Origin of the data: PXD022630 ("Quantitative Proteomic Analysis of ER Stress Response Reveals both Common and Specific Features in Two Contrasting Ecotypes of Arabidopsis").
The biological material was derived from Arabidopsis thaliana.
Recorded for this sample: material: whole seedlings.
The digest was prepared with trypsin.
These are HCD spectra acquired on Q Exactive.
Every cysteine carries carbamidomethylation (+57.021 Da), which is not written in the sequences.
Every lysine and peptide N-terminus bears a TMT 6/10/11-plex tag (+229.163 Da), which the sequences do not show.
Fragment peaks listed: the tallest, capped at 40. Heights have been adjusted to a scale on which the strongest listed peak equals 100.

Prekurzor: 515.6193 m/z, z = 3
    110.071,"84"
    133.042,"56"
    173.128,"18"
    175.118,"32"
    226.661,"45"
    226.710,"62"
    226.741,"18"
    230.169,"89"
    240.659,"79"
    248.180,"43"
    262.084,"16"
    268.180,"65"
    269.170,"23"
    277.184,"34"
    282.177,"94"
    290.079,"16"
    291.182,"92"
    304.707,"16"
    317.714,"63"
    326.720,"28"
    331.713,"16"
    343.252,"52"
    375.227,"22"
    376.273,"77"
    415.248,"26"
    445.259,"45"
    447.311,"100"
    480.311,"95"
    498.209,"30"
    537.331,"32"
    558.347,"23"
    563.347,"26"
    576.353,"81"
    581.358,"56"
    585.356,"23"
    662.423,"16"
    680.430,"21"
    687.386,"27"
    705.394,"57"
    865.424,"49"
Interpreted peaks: {"y1": 376.273, "y2": 447.311, "y3": 576.353, "y4": 705.394, "y5": 865.424, "b1": 343.252, "b2": 480.311, "b2(2+)": 240.659, "b3": 581.358, "b3(2+)": 291.182, "b4": 680.430, "y3-H2O": 558.347, "y4-H2O": 687.386, "b3-H2O": 563.347, "b3-H2O(2+)": 282.177, "b4-H2O(2+)": 331.713, "internal-CE-CO": 262.084, "internal-CE": 290.079, "internal-HTVC": 498.209, "imm. H": 110.071, "imm. C(cam)": 133.042, "cleaved tag": 230.169}
First choice: LHTVCEEAK, 0.99
Calculated monoisotopic mass: 1543.8434 Da; Neutral mass: 1543.836 Da; Residues the ladder does not order: none